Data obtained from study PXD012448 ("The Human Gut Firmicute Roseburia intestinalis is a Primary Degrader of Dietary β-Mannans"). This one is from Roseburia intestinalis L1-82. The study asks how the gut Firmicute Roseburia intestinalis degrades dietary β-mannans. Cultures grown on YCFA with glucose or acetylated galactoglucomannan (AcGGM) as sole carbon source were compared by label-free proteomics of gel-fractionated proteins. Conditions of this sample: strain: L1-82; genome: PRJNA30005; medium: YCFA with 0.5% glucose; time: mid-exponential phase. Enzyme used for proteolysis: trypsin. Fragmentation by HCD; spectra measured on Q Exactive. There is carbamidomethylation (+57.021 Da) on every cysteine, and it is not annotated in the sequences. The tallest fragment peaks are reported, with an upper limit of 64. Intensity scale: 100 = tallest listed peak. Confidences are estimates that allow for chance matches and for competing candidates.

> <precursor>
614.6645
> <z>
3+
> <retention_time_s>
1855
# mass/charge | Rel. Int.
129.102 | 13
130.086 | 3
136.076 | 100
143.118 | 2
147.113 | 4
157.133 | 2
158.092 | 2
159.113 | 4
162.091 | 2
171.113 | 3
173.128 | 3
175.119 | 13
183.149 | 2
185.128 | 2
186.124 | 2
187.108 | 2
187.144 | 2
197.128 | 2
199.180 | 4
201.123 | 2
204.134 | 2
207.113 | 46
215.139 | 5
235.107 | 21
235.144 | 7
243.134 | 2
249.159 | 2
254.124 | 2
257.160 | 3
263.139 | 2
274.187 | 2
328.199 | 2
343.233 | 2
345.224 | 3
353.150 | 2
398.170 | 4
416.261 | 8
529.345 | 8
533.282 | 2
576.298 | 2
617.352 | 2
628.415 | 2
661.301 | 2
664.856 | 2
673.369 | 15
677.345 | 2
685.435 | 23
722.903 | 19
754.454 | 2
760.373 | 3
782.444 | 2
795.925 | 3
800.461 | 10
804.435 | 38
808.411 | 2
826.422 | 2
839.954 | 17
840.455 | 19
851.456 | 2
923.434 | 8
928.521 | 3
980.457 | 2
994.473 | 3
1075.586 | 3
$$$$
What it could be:
#1 YAYVNRFQN(deam)GVIAAVR (very strong)
Modifications: deamidation on N9; Theoretical neutral mass: 1840.9584 Da; Precursor error: +7.2 ppm; Taxon: Roseburia intestinalis; Precursor neutral mass: 1840.972 Da; Order not fixed by the main ion series: N5-R6
Fragment assignments: 136.08: imm. Y, 207.11: a2, 804.44: y14 2+, 685.44: y7, 235.11: b2, 840.46: y15 2+ M+1, 722.90: y13 2+, 839.95: y15 2+, 673.37: y12 2+, 175.12: y1, 800.46: y8, 416.26: y4, 529.35: y5, 235.14: int. YV-CO, 398.17: b3, 795.93: y14-NH3 2+, 345.22: y3, 171.11: int. AV, 1075.59: y10, 928.52: y9, 257.16: y2-NH3, 533.28: int. YVNR, 664.86: y12-NH3 2+, 263.14: int. YV, 628.42: y6, 157.13: int. IA-CO, 158.09: y1-NH3, 328.20: y3-NH3, 185.13: int. IA, 143.12: int. AV-CO, 274.19: y2